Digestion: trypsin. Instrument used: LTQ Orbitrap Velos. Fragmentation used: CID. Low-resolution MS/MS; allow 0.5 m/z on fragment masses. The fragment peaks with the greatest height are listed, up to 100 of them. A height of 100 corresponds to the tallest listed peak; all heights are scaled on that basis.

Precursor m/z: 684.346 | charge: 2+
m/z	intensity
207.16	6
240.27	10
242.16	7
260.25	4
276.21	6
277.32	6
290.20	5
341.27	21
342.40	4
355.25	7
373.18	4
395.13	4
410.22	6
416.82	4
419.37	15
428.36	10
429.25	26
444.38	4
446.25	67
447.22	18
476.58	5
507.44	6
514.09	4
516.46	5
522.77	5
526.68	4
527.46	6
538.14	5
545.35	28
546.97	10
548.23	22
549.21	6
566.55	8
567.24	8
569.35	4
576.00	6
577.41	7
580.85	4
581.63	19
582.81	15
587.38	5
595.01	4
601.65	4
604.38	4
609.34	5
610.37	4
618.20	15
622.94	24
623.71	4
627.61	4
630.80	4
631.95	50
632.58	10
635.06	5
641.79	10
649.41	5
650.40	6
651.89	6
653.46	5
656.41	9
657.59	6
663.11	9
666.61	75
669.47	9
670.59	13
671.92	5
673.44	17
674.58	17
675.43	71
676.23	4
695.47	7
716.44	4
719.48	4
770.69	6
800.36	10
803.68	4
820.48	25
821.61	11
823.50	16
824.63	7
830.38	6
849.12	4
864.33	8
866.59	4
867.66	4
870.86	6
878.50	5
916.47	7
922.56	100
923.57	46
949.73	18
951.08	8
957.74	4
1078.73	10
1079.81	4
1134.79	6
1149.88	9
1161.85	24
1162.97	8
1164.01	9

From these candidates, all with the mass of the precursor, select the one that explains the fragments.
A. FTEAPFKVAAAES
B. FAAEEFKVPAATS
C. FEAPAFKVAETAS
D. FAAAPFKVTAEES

Chosen: B (FAAEEFKVPAATS).

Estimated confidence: 99%
Assigned peaks:
ion	m/z
b8	922.56
precursor-H2O^2	675.43
y5	446.25
b12^2	631.95
b8+i	923.57
y6	545.35
y5-NH3	429.25
y8	820.48
b5	548.23
y5+i	447.22
y7	673.44
b7	823.50
b4	419.37
y8+i	821.61
y10	1078.73
y5-H2O	428.36
y7-NH3	656.41
y11-H2O^2	566.55
b6	695.47
b7+i	824.63
y2	207.16
b5+i	549.21
b3	290.20
y10+i	1079.81
y3-H2O	260.25